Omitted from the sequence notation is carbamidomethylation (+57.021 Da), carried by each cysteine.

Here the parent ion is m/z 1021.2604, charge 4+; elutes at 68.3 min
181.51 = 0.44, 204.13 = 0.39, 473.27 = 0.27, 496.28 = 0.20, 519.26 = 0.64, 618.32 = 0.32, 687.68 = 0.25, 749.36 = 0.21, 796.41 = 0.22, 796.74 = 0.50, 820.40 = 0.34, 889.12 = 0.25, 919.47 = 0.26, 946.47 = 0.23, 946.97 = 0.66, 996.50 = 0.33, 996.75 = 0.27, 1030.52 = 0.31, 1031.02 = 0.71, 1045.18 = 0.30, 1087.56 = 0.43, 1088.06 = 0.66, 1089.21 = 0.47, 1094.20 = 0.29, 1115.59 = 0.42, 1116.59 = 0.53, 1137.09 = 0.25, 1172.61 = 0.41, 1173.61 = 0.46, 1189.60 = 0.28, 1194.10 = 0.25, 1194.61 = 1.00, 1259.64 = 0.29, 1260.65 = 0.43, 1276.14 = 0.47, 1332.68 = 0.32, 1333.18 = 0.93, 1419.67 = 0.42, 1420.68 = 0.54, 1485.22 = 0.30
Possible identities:
1. SLAEKHYEDLSARPFFPALVDYICSGPVVAMVWEGK	90%
Modifications: only the fixed ones
Formula: C188H281N45O53S2
Calculated mass: 4081.0118 Da
Backbone bonds with an ion: 13 of 35
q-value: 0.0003
From protein: Nucleoside diphosphate kinase (CHLRE_16g650550v5, A8J9H8)
Organism: Chlamydomonas reinhardtii
Measured neutral mass: 4081.012 Da
Order taken from the database: S1-F16, P17-A18, L19-D21, Y22-I23, P27-V28, W33-E34, G35-K36
Assignments:
y2 204.13
y4 519.26
y5 618.32
y6 749.36
y7 820.40
y8 919.47
y10 1115.59
y11 1172.61
y12 1259.64
y13 1419.67
b16^2 946.47
b18^2 1030.52
b21^2 1194.10
b21^3 796.41
int(PALVD) 496.28
b21^3 iso1 796.74
b18^2 iso1 1031.02
y10 iso1 1116.59
y11 iso1 1173.61
y12 iso1 1260.65
y13 iso1 1420.68

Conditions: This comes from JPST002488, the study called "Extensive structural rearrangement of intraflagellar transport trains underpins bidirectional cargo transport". The origin of the sample is Chlamydomonas reinhardtii. Recorded for this sample: strain: CC-4422 (dhc1b-3, mt+); genotype: dhc1b-3 temperature-sensitive dynein-2 heavy chain mutant; material: cilia; treatment: 34 °C for 10 hours, in situ DSSO cross-linking; medium: Tris-acetate-phosphate (TAP); extract: DSSO cross-linked peptides, size exclusion chromatography fraction; fraction: SEC B2. For digestion, trypsin was used. Recorded on Orbitrap Eclipse.